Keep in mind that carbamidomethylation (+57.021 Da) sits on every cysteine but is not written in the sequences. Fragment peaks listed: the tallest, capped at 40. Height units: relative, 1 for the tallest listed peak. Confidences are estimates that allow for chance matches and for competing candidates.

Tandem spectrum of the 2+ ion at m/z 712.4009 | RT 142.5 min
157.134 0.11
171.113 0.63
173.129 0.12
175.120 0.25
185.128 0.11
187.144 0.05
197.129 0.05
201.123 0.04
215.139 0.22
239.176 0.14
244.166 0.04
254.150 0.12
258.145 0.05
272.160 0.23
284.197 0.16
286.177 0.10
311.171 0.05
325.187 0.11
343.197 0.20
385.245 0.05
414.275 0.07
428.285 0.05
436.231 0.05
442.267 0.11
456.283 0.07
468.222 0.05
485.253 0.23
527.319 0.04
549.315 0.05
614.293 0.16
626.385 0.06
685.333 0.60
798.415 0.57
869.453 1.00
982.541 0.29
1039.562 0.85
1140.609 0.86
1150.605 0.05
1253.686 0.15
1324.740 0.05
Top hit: VALTGLAIAEYFR (99%)
Elemental formula: C67H106N16O18
Precursor error: +0.1 ppm
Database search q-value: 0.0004
Annotation:
m/z 157.134: AL-CO internal
m/z 171.113: b2
m/z 175.120: y1
m/z 185.128: AL internal
m/z 187.144: LT-CO internal
m/z 197.129: LT-H2O internal
m/z 215.139: LT internal
m/z 254.150: LTG-H2O internal
m/z 272.160: LTG internal
m/z 284.197: b3
m/z 286.177: ALT internal
m/z 343.197: ALTG internal
m/z 385.245: b4
m/z 414.275: a5
m/z 442.267: b5
m/z 468.222: y3-NH3
m/z 485.253: y3
m/z 614.293: y4
m/z 626.385: b7
m/z 685.333: y5
m/z 798.415: y6
m/z 869.453: y7
m/z 982.541: y8
m/z 1039.562: y9
m/z 1140.609: y10
m/z 1253.686: y11
m/z 1324.740: y12

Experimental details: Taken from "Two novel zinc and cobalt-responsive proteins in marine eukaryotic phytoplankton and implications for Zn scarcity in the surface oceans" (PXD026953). Conditions of this sample: organism: Thalassiosira pseudonana; strain: CCMP1335; material: whole cells; treatment: cobalt added (no zinc); time: log phase; medium: EDTA-buffered trace metal seawater medium. The proteins had been digested by trypsin. Acquisition instrument: Q Exactive.